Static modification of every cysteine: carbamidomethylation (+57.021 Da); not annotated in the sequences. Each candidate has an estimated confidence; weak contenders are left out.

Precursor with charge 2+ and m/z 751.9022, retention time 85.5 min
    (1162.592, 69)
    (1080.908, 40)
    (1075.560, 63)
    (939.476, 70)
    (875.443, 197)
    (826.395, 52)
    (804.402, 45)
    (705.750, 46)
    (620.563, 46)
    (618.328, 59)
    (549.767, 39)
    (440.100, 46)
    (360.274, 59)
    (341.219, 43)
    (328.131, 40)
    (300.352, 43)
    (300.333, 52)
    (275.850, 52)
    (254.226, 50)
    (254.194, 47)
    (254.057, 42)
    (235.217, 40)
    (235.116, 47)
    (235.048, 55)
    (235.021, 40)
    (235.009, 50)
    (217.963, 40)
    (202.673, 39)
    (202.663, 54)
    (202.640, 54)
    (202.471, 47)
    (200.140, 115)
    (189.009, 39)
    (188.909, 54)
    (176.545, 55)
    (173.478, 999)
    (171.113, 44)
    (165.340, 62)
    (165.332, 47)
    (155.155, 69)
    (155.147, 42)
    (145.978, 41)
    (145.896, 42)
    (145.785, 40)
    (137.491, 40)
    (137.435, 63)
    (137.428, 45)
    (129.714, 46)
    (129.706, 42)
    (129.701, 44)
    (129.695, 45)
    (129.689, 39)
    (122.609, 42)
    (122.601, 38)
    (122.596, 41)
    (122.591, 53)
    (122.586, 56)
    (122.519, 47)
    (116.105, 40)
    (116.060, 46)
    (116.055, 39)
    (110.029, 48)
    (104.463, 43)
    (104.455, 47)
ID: NLLSTVAWTTPSGR
ID confidence: medium
Neutral mass: 1501.790 Da
Explained peaks: [(875.443, "y8"), (200.140, "a2"), (1162.592, "y11"), (1075.560, "y10"), (618.328, "y6"), (804.402, "y7"), (341.219, "b3")]

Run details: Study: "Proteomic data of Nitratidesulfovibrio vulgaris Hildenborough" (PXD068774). Source species: Nitratidesulfovibrio vulgaris str. Hildenborough. Experimental condition: strain: Hildenborough DSM 644; material: whole cell pellet; treatment: no sulfamethoxazole; dose: 0 µM; medium: hydrogen, acetate, sulfate; time: day 31, late stationary phase; extract: tryptic digest of crude extract. Protein cleavage by trypsin. Tandem mass spectra were obtained on Orbitrap Fusion by means of HCD fragmentation.